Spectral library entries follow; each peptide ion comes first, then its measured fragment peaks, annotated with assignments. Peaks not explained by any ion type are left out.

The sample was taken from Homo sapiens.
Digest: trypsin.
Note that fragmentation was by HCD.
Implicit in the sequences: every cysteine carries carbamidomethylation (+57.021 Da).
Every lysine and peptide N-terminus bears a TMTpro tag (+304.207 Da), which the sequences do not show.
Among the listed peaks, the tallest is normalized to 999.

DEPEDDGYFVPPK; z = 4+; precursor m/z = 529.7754
{120.081, 977} "imm F"|{136.076, 999} "imm Y"|{199.107, 66} "internal EP-CO"|{227.103, 69} "internal EP"|{274.691, 315} "y2++"|
{288.083, 60} "internal DDG"|{305.216, 241} "cleaved tag"|{323.217, 622} "y3++"|{342.129, 91} "internal PED"|{420.246, 224} "b1"|
{451.321, 718} "y1"|{521.290, 197} "a2"|{548.374, 743} "y2"|{549.285, 639} "b2"|{645.428, 299} "y3"|
{775.377, 101} "b4"|{890.406, 64} "b5"|{1005.436, 73} "b6"|{1062.456, 388} "b7"|{1197.526, 73} "a8"|
{1225.523, 96} "b8"
Chance of being right: 0.99

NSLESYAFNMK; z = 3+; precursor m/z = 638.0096
{120.081, 492} "imm F"|{136.075, 999} "imm Y"|{191.118, 61} "internal AF-CO"|{219.113, 21} "internal AF"|{223.107, 75} "internal SY-CO"|
{251.103, 42} "internal SY"|{262.118, 61} "internal FN"|{305.215, 66} "cleaved tag"|{322.139, 18} "internal SYA"|{419.258, 65} "b1"|
{451.321, 423} "y1"|{478.296, 17} "a2"|{488.279, 50} "b2-H2O"|{506.290, 314} "b2"|{582.361, 240} "y2"|
{591.379, 48} "a3"|{601.363, 30} "b3-H2O"|{619.373, 263} "b3"|{679.376, 106} "y3-NH3"|{696.403, 234} "y3"|
{720.421, 35} "a4"|{748.415, 301} "b4"|{807.448, 34} "a5"|{817.437, 449} "b5-H2O"|{826.444, 63} "y4-NH3"|
{835.447, 422} "b5"|{843.470, 98} "y4"|{897.482, 26} "y5-NH3"|{914.508, 34} "y5"|{970.516, 52} "a6"|
{980.500, 61} "b6-H2O"|{998.510, 104} "b6"|{1069.547, 123} "b7"
Chance of being right: 0.99

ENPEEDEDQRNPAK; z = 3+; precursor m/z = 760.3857
{305.215, 115} "cleaved tag"|{406.262, 164} "a1"|{434.259, 321} "b1"|{451.320, 371} "y1"|{509.308, 999} "y6++"|
{548.299, 428} "b2"|{619.411, 334} "y3"|{631.343, 334} "y8++"|{733.451, 213} "y4"|{866.432, 192} "y12++"|
{1017.613, 156} "y6"|{1018.461, 256} "b6"|{1262.541, 302} "b8"
Chance of being right: 0.99

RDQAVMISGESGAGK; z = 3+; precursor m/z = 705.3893
{274.103, 137} "internal SGE"|{305.216, 197} "cleaved tag"|{388.223, 185} "b4++"|{437.759, 189} "b5++"|{451.320, 274} "y1"|
{503.277, 817} "b6++"|{508.341, 999} "y2"|{559.818, 282} "b7++"|{579.380, 221} "y3"|{603.333, 246} "b8++"|
{631.850, 112} "b9++"|{636.402, 388} "y4"|{696.365, 195} "b10++"|{696.870, 336} "y12-H2O++"|{723.434, 376} "y5"|
{730.874, 100} "b11-H2O++"|{739.882, 250} "b11++"|{857.489, 144} "b5-NH3"|{874.501, 137} "b5"|{909.496, 184} "y7"|
{996.533, 310} "y8"|{1005.548, 391} "b6"|{1090.643, 199} "a7"|{1118.632, 192} "b7"
Chance of being right: 0.99

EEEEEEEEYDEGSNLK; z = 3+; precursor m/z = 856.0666
{451.320, 999} "y1"|{564.405, 248} "y2"|{692.340, 214} "b3"|{821.383, 455} "b4"|{950.428, 416} "b5"|
{1079.468, 322} "b6"|{1208.498, 274} "b7"|{1337.548, 246} "b8"
Chance of being right: 0.99